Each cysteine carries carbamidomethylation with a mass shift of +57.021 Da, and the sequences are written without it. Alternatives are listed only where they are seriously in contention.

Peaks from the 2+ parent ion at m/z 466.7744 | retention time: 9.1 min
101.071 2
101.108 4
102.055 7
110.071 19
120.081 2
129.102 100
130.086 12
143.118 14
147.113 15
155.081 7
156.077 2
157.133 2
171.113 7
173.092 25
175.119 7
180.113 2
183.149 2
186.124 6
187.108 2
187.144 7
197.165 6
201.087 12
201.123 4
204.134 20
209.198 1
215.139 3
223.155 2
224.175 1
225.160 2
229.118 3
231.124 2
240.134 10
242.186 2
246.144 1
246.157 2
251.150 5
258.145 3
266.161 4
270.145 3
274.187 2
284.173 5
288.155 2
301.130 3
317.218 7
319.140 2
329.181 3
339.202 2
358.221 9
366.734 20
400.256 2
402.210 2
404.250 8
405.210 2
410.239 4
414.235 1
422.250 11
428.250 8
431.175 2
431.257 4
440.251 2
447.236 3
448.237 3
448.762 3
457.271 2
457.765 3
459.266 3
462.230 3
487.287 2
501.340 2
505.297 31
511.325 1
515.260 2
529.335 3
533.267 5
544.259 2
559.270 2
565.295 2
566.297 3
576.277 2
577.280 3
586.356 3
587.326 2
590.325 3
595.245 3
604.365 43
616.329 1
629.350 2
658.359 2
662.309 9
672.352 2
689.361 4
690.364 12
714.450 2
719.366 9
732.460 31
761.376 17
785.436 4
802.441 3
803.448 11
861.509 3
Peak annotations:
Imm-K: 101.108
Imm-E: 102.055
y1-H2O: 129.102
y1-NH3: 130.086
internal LG-CO: 143.118
y1: 147.113
internal LG: 171.113
a2: 173.092
y2-H2O: 186.124
y2-NH3: 187.108
b2: 201.087
internal VT: 201.123
y2: 204.134
internal EK-H2O: 240.134
internal EK: 258.145
internal VTS-H2O: 270.145
internal VTS: 288.155
y3: 317.218
b3: 329.181
y7-NH3^2: 358.221
y7^2: 366.734
a4: 400.256
y4: 404.250
b4-H2O: 410.239
y8-H2O^2: 422.250
b4: 428.250
y8^2: 431.257
p-H2O^2: 457.765
y5-H2O: 487.287
y5: 505.297
y6-H2O: 586.356
y6: 604.365
b6: 616.329
y7-H2O: 714.450
y7: 732.460
y8: 861.509
Best match: AEKVTSLGK
Probability correct: 0.99
Other contenders: n/a
Modified residues: none
Monoisotopic mass: 931.5338 Da
Error: +0.4 ppm
Bonds covered: 8 of 8
Protein: Cysteine-rich protein 2 (CRIP2, P52943)
Measured neutral mass: 931.534 Da

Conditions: The analysed material came from Homo sapiens. The sample was digested using trypsin. The measurements used Q Exactive as the mass spectrometer and HCD for fragmentation.